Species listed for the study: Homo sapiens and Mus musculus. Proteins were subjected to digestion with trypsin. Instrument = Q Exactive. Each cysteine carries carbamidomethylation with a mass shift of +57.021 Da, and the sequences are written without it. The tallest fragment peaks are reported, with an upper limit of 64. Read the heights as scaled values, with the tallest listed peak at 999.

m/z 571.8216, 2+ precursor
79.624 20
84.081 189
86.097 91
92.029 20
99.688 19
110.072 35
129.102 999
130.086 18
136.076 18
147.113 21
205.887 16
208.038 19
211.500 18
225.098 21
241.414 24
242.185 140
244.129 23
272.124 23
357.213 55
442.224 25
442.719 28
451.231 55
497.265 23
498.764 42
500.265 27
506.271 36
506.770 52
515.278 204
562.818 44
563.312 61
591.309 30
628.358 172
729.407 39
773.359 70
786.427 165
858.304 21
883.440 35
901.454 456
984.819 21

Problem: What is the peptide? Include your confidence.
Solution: IKN[Deamidated]GTPPMRK
Match confidence: secure, 99%
Also possible: none close

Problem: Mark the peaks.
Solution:
y1 +K: 147.113
y5: 628.358
y6 +T: 729.407
y7 +G: 786.427
y8 +N[Deamidated]: 901.454
y8 2+: 451.231
b2 +IK: 242.185
b3 +N[Deamidated]: 357.213
b5 +GT: 515.278
b9 2+: 498.764
y1-H2O: 129.102
y1-NH3: 130.086
y8-H2O: 883.440
y8-H2O 2+: 442.224
y8-NH3 2+: 442.719
y9-H2O 2+: 506.271
y9-NH3 2+: 506.770
parent-H2O 2+: 562.818
parent-NH3 2+: 563.312
int(KN[Deamidated]): 244.129
immonium K-NH3: 84.081
immonium L/I: 86.097

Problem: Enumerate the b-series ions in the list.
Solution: b2, b3, b5 and b9.

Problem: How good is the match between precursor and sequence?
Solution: The theoretical value, m/z 571.8212, yields a relative error of +0.8 ppm.

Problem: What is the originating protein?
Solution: Splicing factor 3B subunit 1 (SF3B1, O75533, Homo sapiens), residues 504 to 513 (not unique: other genes encoding it, 1).

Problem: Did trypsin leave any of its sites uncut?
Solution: Cleavage was missed after K2 and R9, for a total of 2.